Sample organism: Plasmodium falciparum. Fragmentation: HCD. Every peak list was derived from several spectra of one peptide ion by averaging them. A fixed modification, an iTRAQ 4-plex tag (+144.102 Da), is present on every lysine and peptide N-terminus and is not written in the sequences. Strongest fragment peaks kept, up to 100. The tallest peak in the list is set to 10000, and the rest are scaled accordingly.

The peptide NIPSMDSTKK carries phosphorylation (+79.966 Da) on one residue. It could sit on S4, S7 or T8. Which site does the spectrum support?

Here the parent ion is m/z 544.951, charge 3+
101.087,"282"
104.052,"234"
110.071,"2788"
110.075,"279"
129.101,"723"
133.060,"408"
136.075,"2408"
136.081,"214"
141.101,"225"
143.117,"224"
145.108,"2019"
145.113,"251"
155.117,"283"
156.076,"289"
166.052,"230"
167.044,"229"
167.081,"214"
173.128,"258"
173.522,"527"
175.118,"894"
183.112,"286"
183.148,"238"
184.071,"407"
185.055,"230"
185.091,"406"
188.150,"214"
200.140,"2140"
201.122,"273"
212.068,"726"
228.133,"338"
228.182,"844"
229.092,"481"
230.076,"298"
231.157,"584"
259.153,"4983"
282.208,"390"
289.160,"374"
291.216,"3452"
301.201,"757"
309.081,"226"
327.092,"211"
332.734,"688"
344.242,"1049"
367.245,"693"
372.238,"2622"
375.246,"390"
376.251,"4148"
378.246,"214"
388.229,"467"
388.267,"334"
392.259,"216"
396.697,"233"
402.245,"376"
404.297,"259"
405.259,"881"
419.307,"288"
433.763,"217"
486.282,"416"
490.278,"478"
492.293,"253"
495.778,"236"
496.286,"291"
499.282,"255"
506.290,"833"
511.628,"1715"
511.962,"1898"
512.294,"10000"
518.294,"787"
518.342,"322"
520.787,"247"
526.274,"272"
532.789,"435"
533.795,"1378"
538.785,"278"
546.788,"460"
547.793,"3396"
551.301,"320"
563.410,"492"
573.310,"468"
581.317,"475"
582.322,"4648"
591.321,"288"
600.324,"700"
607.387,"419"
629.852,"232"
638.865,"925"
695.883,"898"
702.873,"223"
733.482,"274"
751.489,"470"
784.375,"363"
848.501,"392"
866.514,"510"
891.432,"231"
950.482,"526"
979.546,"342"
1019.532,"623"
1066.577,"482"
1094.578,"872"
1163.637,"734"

The modified residue is S4: NIPS[Phospho]MDSTKK. y4++ at 376.251, y4 at 751.489 and y5 at 866.514 can be matched with the modification on S4, but not with it on S7. Take y3++ at 332.734, y4++ at 376.251 and y5 at 866.514: this evidence fits S4 and not T8.

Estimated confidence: 99%
Assignments:
- 104.052: imm. M
- 145.108: cleaved tag
- 231.157: a1
- 259.153: b1
- 282.208: y2++
- 291.216: y1
- 332.734: y3++
- 344.242: a2
- 367.245: y4-H2O++
- 372.238: b2
- 376.251: y4++
- 433.763: y5++
- 490.278: y6-H2O++
- 499.282: y6++
- 512.294: prec-H3PO4+++
- 533.795: y7-H3PO4++
- 563.410: y2
- 582.322: y8-H3PO4++
- 638.865: y9-H3PO4++
- 733.482: y4-H2O
- 751.489: y4
- 784.375: b6-H3PO4
- 848.501: y5-H2O
- 866.514: y5
- 979.546: y6-H2O
- 1066.577: y7-H3PO4
- 1163.637: y8-H3PO4